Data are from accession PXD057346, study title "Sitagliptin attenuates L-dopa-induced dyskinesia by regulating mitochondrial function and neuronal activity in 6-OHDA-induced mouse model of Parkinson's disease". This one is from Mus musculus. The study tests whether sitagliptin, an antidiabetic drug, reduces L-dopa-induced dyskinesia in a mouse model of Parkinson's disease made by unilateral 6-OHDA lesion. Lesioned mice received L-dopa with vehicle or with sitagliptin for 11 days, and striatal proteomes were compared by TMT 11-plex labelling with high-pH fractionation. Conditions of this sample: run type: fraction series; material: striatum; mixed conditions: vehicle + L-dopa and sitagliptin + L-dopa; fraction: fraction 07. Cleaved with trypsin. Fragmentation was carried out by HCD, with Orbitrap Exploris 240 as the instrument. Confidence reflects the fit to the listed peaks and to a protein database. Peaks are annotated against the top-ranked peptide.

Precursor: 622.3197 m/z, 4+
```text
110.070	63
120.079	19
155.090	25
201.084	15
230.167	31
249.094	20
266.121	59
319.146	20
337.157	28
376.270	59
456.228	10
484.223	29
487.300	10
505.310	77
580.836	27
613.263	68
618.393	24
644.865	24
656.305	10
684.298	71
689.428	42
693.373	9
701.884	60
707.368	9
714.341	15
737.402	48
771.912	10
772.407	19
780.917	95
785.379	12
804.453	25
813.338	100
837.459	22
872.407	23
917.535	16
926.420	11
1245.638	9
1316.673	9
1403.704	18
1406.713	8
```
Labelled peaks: y1 = 376.270 | y2 = 505.310 | y3 = 618.393 | y4 = 689.428 | y5 = 804.453 | y6 = 917.535 | y8(2+) = 580.836 | y9(2+) = 644.865 | y10(2+) = 701.884 | y11(2+) = 737.402 | y12(2+) = 780.917 | y13(2+) = 837.459 | b2 = 266.121 | b3 = 337.157 | b4 = 484.223 | b5 = 613.263 | b6 = 684.298 | b7 = 813.338 | b8 = 926.420 | y2-18 = 487.300 | y10-17(2+) = 693.373 | y12-18(2+) = 771.912 | y12-17(2+) = 772.407 | b2-17 = 249.094 | b3-18 = 319.146 | a4 = 456.228 | a6 = 656.305 | EA internal = 201.084 | imm. H = 110.070 | imm. F = 120.079 | tag ion = 230.167
Call: HQAFEAELSANQSRIDALEK(tmt)
Posterior probability: 0.99
Mods: a TMT 6/10/11-plex tag on K20
Chemical formula: C104[13C]4H173N30[15N]O36
Error: -10.7 ppm
Bonds covered: 17 of 19
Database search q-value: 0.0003
Protein: Spectrin alpha chain, non-erythrocytic 1 (Sptan1, P16546)
Precursor neutral mass: 2485.250 Da